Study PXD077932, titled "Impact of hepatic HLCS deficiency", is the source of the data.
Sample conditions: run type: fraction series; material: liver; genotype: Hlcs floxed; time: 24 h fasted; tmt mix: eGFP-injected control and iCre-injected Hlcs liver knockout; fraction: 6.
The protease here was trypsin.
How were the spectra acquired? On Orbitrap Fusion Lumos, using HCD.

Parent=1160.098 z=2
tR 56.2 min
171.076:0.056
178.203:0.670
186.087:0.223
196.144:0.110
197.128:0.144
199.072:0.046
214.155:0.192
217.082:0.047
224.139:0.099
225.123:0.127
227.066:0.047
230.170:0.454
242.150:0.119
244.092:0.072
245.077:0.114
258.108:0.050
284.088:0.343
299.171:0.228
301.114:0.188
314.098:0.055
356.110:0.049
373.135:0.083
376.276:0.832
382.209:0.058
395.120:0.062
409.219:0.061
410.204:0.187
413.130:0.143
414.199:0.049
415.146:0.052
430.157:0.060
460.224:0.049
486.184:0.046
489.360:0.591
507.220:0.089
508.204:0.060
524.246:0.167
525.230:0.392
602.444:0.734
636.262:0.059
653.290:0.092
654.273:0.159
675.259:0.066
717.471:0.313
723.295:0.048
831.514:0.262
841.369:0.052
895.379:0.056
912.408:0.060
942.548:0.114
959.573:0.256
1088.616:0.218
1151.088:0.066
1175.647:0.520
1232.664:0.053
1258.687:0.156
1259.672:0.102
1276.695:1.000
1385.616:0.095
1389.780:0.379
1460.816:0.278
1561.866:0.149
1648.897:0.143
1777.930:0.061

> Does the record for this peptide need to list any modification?
Yes, the peptide is modified: a TMT 6/10/11-plex tag on K19.

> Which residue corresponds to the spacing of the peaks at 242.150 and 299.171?
Here the gap is 57.021, a match for glycine (G) with its residue mass of 57.021.

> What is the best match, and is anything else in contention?
QLGQDESTAITSEQNDILK(+229.16) (0.99)

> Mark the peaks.
y1 (376.28); y2 (489.36); y3 (602.44); y4 (717.47); y5 (831.51); y6 (959.57); y7 (1088.62); y8 (1175.65); y9 (1276.70); y10 (1389.78); y11 (1460.82); y12 (1561.87); y13 (1648.90); y14 (1777.93); b2 (242.15); b3 (299.17); y6-NH3 (942.55); y9-H2O (1258.69); y9-NH3 (1259.67); b2-H2O (224.14); b2-NH3 (225.12); b4-H2O (409.22); b4-NH3 (410.20); b5-H2O (524.25); b5-NH3 (525.23); b6-H2O (653.29); b6-NH3 (654.27); b8-H2O (841.37); b9-H2O (912.41); a2 (214.16); parent-H2O(2+) (1151.09); internal GQ (186.09); internal ES-H2O (199.07); internal ES (217.08); internal DE-H2O (227.07); internal QD (244.09); internal DE (245.08); internal EQ (258.11); internal GQD (301.11); internal QDE (373.14); internal LGQD (414.20); internal GQDE (430.16); cleaved tag (230.17)

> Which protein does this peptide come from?
Protein PRRC2C (Prrc2c, Q3TLH4), residues 198 to 216.

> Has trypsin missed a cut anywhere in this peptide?
No missed sites.

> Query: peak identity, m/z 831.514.
Peak at m/z 831.514, assigned y5: the last 5 residues (NDILK), charge 1+.

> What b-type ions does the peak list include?
b2 and b3.